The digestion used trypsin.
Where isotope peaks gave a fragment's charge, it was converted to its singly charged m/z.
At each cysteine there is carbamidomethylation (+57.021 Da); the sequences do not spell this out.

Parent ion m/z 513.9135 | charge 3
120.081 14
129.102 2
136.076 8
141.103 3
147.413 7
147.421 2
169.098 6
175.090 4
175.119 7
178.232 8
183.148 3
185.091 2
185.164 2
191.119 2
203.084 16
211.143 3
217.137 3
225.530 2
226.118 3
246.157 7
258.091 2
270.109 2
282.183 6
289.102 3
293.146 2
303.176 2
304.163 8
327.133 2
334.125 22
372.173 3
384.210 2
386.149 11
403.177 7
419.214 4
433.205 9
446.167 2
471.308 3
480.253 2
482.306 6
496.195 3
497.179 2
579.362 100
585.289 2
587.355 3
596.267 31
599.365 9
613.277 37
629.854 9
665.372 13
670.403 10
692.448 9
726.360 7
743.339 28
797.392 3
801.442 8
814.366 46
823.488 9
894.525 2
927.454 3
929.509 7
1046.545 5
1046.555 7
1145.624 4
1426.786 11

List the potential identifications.
CPQQVIAFYEER
Confidence: confident, 99%

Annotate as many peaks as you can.
y6: 814.366
b5: 613.277
y4: 596.267
y5: 743.339
imm(F): 120.081
b3: 386.149
y3: 433.205
imm(Y): 136.076
y2: 304.163
b6: 726.360
y1: 175.119
y7: 927.454
b7: 797.392
b4-H2O: 496.195
y5++: 372.173
b4-NH3: 497.179
b2: 258.091

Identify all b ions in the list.
b2, b3, b5, b6 and b7.